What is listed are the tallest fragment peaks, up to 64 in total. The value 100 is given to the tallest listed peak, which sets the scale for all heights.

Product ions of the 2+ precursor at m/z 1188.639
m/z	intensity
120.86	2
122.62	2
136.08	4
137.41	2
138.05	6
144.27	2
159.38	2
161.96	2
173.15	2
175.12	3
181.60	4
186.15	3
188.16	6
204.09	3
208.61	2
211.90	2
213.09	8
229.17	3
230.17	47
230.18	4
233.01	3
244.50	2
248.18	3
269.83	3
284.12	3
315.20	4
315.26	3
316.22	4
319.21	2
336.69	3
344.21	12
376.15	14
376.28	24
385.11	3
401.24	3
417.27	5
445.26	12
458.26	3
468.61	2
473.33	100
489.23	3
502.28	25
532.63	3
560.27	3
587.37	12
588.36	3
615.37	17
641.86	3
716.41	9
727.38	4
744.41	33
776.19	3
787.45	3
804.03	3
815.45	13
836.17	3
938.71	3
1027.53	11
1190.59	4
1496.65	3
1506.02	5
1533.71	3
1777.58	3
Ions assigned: 376.28 = y1 +K(+229.16); 473.33 = y2 +P; 588.36 = y3 +D; 344.21 = b1 +(+229.16)-N; 445.26 = b2 +T; 502.28 = b3 +G; 615.37 = b4 +I; 744.41 = b5 +E; 815.45 = b6 +A; 1027.53 = b8 +PD; 1190.59 = b9 +Y; 727.38 = b5-NH3; 316.22 = a1; 417.27 = a2; 587.37 = a4; 716.41 = a5; 787.45 = a6; 213.09 = int. PD; 284.12 = int. APD; 376.15 = int. PDY; 489.23 = int. PDYL; 560.27 = int. PDYLA; 136.08 = immonium Y; 230.17 = whole tag
Suggested sequence: (+229.16)-NTGIEAPDYLATVDVDPK(+229.16) - 0.99
Intensity explained: 77%
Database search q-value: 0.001
From protein: Methanethiol oxidase (Selenbp1, Q8VIF7)
Protein's organism: Rattus norvegicus
Stretches of unproven order: P7-D8, L10-V15

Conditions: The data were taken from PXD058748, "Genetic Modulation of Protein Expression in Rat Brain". Source species: Rattus norvegicus. The sample: material: whole brain. Protease: trypsin. Spectra were recorded on Orbitrap Fusion using HCD fragmentation.